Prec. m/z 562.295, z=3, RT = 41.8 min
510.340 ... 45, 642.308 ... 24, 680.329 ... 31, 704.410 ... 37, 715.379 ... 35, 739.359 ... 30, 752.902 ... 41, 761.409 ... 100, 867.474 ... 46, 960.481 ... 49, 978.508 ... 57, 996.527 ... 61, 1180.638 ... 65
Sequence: unassigned

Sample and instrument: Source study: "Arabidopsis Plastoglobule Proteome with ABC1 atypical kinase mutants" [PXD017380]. The biological source of the sample is Arabidopsis thaliana. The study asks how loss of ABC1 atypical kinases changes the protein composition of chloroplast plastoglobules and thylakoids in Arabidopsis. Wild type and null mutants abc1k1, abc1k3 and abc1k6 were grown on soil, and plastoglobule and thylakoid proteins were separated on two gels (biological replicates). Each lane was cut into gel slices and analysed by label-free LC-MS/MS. The protease here was trypsin. The spectra were recorded on Q Exactive.